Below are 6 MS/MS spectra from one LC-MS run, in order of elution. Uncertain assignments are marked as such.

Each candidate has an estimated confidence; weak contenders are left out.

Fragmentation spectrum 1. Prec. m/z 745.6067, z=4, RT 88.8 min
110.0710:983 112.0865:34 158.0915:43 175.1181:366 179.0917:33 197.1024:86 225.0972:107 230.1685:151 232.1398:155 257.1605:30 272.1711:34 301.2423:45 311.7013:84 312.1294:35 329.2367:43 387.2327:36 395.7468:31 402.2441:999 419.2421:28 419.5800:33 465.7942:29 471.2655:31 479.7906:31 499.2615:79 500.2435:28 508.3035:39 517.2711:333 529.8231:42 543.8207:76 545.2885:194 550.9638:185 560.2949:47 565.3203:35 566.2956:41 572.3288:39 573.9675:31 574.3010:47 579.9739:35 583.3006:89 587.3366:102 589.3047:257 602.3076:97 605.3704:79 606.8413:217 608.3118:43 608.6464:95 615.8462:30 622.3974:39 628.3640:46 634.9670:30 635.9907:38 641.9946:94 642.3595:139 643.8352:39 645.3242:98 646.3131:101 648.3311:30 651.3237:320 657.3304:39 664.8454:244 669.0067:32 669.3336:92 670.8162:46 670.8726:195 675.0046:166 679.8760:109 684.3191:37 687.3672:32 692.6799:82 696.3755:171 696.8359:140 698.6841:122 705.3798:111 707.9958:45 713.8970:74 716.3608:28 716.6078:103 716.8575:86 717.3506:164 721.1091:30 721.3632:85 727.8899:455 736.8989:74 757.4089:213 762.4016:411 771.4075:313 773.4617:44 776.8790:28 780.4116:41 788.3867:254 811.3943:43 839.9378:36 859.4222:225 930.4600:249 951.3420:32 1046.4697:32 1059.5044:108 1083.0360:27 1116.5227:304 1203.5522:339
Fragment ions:
y1 +R: 175.12
y4 +GAV: 402.24
y5 +N(+0.98): 517.27
y6 +E: 646.31
y7 +A: 717.35
y8 +A: 788.39
y9 +A: 859.42
y10 +A: 930.46
y11 +E: 1059.50
y12 +G: 1116.52
b1 +(+229.16)-V: 329.24
b3 +HR: 622.40
b3²⁺: 311.70
b5²⁺ +PA: 395.75
b7²⁺ +PA: 479.79
b8²⁺ +G: 508.30
b9²⁺ +A: 543.82
b10²⁺ +G: 572.33
b11²⁺ +S: 615.85
b13²⁺ +AG: 679.88
b14²⁺ +N: 736.90
b15²⁺ +S: 780.41
b16³⁺ +H: 566.30
y1-NH3: 158.09
y2-NH3: 257.16
y5-NH3: 500.24
y24-H3PO4²⁺: 1046.47
b3-NH3: 605.37
b5-NH3: 773.46
b5-NH3²⁺: 387.23
b11-H2O²⁺: 606.84
b12-H2O²⁺: 642.36
b13-H2O²⁺: 670.87
b14-H2O²⁺: 727.89
b15-H2O²⁺: 771.41
b16-H2O²⁺: 839.94
b22-H3PO4²⁺: 1083.04
a1: 301.24
precursor-H3PO4⁴⁺: 721.11
internal-SH-CO: 197.10
internal-SH: 225.10
immonium H: 110.07
immonium R-NH3: 112.09
cleaved tag: 230.17
precursor-H3PO4⁴⁺+i: 721.36
Match: (+229.16)-VHRPAPAGAGSAGNSHS(+79.97)GEAAAAEN(+0.98)GAVR [0.90]
Elemental formula: C116[13C]4H193N41[15N]O45P | Monoisotopic mass: 2978.3947 Da | Mass error: +1.0 ppm | Matched intensity: 57% | Protein's organism: Chlamydomonas reinhardtii

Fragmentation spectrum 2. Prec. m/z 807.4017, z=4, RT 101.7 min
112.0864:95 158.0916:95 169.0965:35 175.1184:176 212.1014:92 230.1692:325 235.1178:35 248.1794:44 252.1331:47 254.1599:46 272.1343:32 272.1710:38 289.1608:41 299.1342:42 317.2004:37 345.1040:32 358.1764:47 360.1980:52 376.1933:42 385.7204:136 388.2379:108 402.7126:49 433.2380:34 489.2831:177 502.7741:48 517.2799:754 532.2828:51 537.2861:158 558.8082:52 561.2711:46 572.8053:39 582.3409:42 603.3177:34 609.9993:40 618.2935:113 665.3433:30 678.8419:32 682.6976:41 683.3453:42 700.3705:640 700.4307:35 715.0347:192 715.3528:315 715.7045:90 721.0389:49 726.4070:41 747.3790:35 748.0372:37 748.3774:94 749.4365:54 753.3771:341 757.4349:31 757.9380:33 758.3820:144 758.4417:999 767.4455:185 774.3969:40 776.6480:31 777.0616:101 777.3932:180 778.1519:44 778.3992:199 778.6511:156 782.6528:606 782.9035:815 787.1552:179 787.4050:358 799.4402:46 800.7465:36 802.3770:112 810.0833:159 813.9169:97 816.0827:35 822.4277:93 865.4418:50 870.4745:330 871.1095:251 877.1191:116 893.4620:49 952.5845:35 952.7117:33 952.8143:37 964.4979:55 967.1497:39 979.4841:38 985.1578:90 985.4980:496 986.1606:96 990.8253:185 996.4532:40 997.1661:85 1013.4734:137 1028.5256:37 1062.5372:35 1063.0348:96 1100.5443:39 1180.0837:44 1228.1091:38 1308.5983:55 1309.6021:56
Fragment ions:
y1 +R: 175.12
y3 +GG: 289.16
y4 +A: 360.20
y6 +TA: 532.28
y7 +A: 603.32
y8 +P: 700.37
y9 +V: 799.44
y10 +A: 870.47
y11 +D: 985.50
b1 +(+229.16)-S: 317.20
b2 +A: 388.24
b3 +E: 517.28
b5²⁺ +PR: 385.72
b7²⁺ +PH: 502.77
b24³⁺: 979.48
y1-NH3: 158.09
y3-NH3: 272.13
y8-NH3: 683.35
b8-H3PO4²⁺: 537.29
b9-H3PO4²⁺: 572.81
a3: 489.28
immonium R-NH3: 112.09
cleaved tag: 230.17
Match: (+229.16)-SAEPRPHS(+79.97)APNK(+229.16)NNSNDAVPATAAGGR with an M+2 precursor [0.55] / (+229.16)-SAEPRPHSAPNK(+229.16)NNS(+79.97)N(+0.98)DAVPATAAGGR with an M+1 precursor [0.25]

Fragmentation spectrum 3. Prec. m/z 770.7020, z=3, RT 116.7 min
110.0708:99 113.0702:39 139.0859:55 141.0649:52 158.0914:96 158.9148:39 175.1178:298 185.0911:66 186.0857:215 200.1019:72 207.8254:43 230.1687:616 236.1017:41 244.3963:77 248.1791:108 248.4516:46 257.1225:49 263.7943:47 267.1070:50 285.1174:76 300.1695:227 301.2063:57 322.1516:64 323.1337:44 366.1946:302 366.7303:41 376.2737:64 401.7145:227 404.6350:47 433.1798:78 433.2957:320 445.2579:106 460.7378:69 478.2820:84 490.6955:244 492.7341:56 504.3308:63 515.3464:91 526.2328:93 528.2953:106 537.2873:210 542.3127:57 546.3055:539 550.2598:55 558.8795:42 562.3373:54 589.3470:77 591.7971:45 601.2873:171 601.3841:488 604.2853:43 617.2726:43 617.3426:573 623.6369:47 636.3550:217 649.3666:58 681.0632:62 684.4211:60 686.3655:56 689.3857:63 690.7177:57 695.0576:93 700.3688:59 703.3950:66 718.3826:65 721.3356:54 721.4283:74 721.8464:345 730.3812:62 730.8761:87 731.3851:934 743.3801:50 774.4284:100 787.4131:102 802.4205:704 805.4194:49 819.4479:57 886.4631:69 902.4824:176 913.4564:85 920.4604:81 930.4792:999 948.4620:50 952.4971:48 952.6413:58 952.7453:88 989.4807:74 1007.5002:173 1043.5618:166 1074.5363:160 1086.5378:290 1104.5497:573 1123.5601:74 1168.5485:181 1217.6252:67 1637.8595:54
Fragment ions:
y1 +R: 175.12
y2 +M(+15.99): 322.15
y5 +AAH: 601.29
b1 +(+229.16)-A: 301.21
b3 +GS: 445.26
b4 +T: 546.31
b5 +A: 617.34
b6 +N: 731.39
b7 +A: 802.42
b8 +Q: 930.48
b9 +L: 1043.56
y1-NH3: 158.09
y5-CH4SO: 537.29
y6-CH4SO: 636.36
y9-H3PO4²⁺: 492.73
y11-H3PO4: 1168.55
b4-H2O: 528.30
b8-NH3: 913.46
a5: 589.35
a6: 703.40
a7: 774.43
a8: 902.48
internal-ANA: 257.12
immonium H: 110.07
cleaved tag: 230.17
Match: (+229.16)-AGSTANAQLPSSS(+79.97)QVAAHM(+15.99)R with an M+1 precursor [0.50] / (+229.16)-AGSTANAQLPSS(+79.97)SQVAAHM(+15.99)R with an M+1 precursor [0.40] / (+229.16)-AGSTANAQLPS(+79.97)SSQVAAHM(+15.99)R with an M+1 precursor [0.05]
Protein's organism: Chlamydomonas reinhardtii

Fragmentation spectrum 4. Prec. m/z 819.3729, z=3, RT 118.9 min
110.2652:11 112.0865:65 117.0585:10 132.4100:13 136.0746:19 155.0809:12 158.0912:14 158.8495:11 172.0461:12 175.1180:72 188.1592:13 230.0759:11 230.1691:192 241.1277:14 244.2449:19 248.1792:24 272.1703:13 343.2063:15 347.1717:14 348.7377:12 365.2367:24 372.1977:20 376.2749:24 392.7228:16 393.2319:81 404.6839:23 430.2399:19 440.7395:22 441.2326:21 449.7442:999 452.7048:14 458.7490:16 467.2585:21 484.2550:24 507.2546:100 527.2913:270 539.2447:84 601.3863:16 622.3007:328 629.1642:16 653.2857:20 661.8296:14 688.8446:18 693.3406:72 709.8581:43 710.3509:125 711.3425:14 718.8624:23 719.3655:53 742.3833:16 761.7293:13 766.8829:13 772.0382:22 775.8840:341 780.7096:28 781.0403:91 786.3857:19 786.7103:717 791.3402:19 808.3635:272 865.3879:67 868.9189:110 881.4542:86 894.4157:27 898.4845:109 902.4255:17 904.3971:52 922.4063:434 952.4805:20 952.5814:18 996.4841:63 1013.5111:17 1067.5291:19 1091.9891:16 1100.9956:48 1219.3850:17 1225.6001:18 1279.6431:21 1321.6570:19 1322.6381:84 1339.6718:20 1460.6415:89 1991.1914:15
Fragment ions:
y1 +R: 175.12
y8²⁺: 430.24
y9²⁺ +G: 458.75
b1 +(+229.16)-Y: 393.23
b3 +ND: 622.30
b4 +A: 693.34
b5 +D: 808.36
b6 +G: 865.39
b7 +G: 922.41
y1-NH3: 158.09
y3-H2O: 343.21
y5-H2O: 527.29
y7-H2O²⁺: 392.72
y9-H2O: 898.48
y9-H2O²⁺: 449.74
y10-H2O: 1013.51
y10-H2O²⁺: 507.25
y14-H3PO4: 1339.67
y15-H3PO4²⁺: 718.86
y17-H3PO4²⁺: 775.88
y19-H3PO4²⁺: 868.92
b5-NH3: 791.34
b7-H2O: 904.40
a1: 365.24
a7: 894.42
precursor-H3PO4³⁺: 786.71
internal-GP: 155.08
internal-ND: 230.08
internal-GGTR: 372.20
immonium R-NH3: 112.09
immonium Y: 136.07
cleaved tag: 230.17
Match: (+229.16)-YNDADGGPPGT(+79.97)AN(+0.98)GGTRPSVSR [0.90]
Elemental formula: C95[13C]4H156N30[15N]O40P | Monoisotopic mass: 2455.0968 Da | Mass error: +0.0 ppm | Matched intensity: 76% | Protein's organism: Chlamydomonas reinhardtii

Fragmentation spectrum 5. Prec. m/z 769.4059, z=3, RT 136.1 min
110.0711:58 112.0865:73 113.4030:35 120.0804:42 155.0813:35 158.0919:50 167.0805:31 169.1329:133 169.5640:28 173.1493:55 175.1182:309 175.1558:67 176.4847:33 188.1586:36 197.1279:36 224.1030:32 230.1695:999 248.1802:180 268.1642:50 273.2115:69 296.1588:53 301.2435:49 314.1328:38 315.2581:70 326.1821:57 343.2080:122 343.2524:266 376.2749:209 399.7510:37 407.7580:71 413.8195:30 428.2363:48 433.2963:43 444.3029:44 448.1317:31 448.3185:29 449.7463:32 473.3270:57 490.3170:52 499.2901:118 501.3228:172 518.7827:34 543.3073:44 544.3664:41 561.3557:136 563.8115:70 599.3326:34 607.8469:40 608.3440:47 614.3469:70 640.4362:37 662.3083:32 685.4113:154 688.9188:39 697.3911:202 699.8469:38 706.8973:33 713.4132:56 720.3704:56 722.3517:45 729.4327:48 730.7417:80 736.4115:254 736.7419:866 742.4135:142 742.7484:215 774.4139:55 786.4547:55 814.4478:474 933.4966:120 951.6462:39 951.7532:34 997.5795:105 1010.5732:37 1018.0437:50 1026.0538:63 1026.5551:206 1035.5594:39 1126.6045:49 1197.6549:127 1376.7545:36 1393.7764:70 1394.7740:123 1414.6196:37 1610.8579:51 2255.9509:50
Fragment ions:
y1 +R: 175.12
y3 +PA: 343.21
y5²⁺ +NK(+229.16): 407.76
b1 +(+229.16)-L: 343.25
b2 +T: 444.30
b3 +G: 501.32
b5 +PS: 685.41
b6 +E: 814.45
b8 +PV: 1010.57
y1-NH3: 158.09
y3-NH3: 326.18
y8-H3PO4: 997.58
y8-H3PO4²⁺: 499.29
y9-H3PO4: 1126.60
y9-H3PO4²⁺: 563.81
y10-H3PO4: 1197.65
y10-H3PO4²⁺: 599.33
y12-H3PO4: 1393.78
y12-H3PO4²⁺: 697.39
a1: 315.26
a3: 473.33
a6: 786.45
precursor-H3PO4³⁺: 736.41
internal-PVA: 268.16
internal-PSE: 314.13
immonium R-NH3: 112.09
cleaved tag: 230.17
precursor-H3PO4³⁺+i: 736.74
y12-H3PO4+i: 1394.77
Match: (+229.16)-LTGPSEPVAEGGS(+79.97)NK(+229.16)PAR with an M+1 precursor [0.99]
Elemental formula: C90[13C]8H164N25[15N]2O34P | Monoisotopic mass: 2304.1881 Da | Matched intensity: 59% | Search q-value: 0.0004 | Protein's organism: Chlamydomonas reinhardtii

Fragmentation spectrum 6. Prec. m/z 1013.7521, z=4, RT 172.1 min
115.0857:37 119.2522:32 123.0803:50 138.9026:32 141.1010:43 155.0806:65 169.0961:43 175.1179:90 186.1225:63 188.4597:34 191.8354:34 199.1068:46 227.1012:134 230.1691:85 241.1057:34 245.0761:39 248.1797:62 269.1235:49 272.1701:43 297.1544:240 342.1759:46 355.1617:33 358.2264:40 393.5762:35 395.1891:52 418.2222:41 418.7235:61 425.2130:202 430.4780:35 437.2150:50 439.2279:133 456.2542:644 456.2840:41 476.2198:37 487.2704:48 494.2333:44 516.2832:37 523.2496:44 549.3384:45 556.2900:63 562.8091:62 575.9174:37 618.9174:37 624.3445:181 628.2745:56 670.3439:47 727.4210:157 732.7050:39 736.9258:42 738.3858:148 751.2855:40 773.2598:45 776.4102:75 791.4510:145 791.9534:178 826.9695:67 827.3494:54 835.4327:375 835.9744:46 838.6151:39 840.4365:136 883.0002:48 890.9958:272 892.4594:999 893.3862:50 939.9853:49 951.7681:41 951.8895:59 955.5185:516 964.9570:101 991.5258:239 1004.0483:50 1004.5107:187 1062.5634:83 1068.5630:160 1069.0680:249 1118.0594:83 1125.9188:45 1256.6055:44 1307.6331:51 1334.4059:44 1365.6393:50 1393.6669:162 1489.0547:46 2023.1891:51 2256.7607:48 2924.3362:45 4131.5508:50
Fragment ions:
y1 +R: 175.12
y4 +PPS: 456.25
y6 +PA: 624.34
y8 +GG: 738.39
y9 +P: 835.43
y9²⁺: 418.22
y10 +G: 892.46
y11 +V: 991.53
y12 +A: 1062.56
y15 +SDE: 1393.67
b1 +(+229.16)-Q: 358.23
b2 +E: 487.27
b5²⁺ +S(+79.97)LK(+229.16): 562.81
b10²⁺: 776.41
b11²⁺ +Q: 840.44
b13²⁺ +AQ: 939.99
b14²⁺ +E: 1004.51
y3-NH3: 342.18
y4-NH3: 439.23
y20-H2O²⁺: 964.96
b3-H3PO4: 556.29
b6-H3PO4²⁺: 549.34
b10-H3PO4²⁺: 727.42
b11-H3PO4²⁺: 791.45
b12-H3PO4²⁺: 826.97
b13-H3PO4²⁺: 891.00
b14-H3PO4²⁺: 955.52
b15-H3PO4²⁺: 1004.05
b16-H3PO4²⁺: 1068.56
internal-PA-CO: 141.10
internal-GP: 155.08
internal-PA: 169.10
internal-EP-CO: 199.11
internal-EP: 227.10
internal-DE: 245.08
internal-GPGG: 269.12
internal-PAQ: 297.15
internal-QEP: 355.16
internal-PEPA: 395.19
internal-PAQQ: 425.21
internal-PEPAQ: 523.25
cleaved tag: 230.17
y9²⁺+i: 418.72
b11-H3PO4²⁺+i: 791.95
b16-H3PO4²⁺+i: 1069.07
Match: (+229.16)-QES(+79.97)LK(+229.16)AGGLEQAQEPEPAQQSDEAVGPGGPAPPSR with an M+1 precursor [0.98]
Elemental formula: C163[13C]8H275N46[15N]2O63P | Monoisotopic mass: 4049.9737 Da | Matched intensity: 78% | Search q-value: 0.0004 | Protein's organism: Chlamydomonas reinhardtii

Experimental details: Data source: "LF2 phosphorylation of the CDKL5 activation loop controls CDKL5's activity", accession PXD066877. The origin of the sample is Chlamydomonas reinhardtii. Flagella proteins separated by SDS-PAGE, in-gel trypsin digestion, TMT 6-plex labelling, high-pH reversed-phase fractionation (8 fractions) or Fe-NTA phosphopeptide enrichment; nanoLC C18 on Q Exactive Plus or Orbitrap Fusion. Conditions of this sample: method: TMT 6-plex, Q Exactive Plus. The protein sample was treated with trypsin for digestion. Tandem mass spectra were obtained by HCD.